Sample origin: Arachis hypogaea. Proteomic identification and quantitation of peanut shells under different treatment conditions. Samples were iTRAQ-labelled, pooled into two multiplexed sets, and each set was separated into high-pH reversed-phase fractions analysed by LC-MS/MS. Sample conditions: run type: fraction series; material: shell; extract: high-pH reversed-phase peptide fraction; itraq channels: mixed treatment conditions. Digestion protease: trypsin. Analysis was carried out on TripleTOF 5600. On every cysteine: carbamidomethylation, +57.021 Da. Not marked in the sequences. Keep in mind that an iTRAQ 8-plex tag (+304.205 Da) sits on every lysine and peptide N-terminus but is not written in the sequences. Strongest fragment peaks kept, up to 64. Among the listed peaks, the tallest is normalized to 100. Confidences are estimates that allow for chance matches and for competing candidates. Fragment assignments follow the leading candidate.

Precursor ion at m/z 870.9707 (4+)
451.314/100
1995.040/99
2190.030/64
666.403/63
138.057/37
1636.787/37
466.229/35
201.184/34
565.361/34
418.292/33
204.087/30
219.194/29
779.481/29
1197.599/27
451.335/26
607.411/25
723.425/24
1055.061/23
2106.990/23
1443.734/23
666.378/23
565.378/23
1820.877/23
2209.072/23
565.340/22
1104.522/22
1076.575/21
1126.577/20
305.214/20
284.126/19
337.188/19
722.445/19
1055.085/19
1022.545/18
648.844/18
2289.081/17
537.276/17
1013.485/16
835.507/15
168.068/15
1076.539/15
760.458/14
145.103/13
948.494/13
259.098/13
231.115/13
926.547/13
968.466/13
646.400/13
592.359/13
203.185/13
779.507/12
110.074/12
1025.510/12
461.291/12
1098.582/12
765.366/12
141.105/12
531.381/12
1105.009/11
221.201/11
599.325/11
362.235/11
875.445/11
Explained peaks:
110.074: imm(H)
418.292: b1
451.314: y1
531.381: b2
565.361: y2
646.400: b3
666.403: y3
760.458: b4
779.481: y4
875.445: b12++
926.547: y5
1022.545: b6
1025.510: b15++
1076.539: b7-NH3
1104.522: b17++
1636.787: b11
1820.877: b13
2106.990: b16
2190.030: b17-H2O
2289.081: b18-H2O
First choice: LIDNFDAQYHDIANDGTVFTFLTNK
Match confidence: confident
Other candidates: none
PTMs: only the fixed ones | Elemental formula: C144[13C]14H238N38[15N]2O48 | Calculated monoisotopic mass: 3479.7823 Da | Error: +20.5 ppm | Share of listed intensity explained: 38% | Cleavages seen: 16 of 24 | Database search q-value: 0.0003 | Protein match: Prolyl endopeptidase (Ahy_A07g034786, A0A445CCQ1) | Protein positions: 458-482 | Species: Arachis hypogaea | Neutral mass: 3479.854 Da | Order not shown by the fragments: F5-D6, A7-D11, N14-D15, V18-T20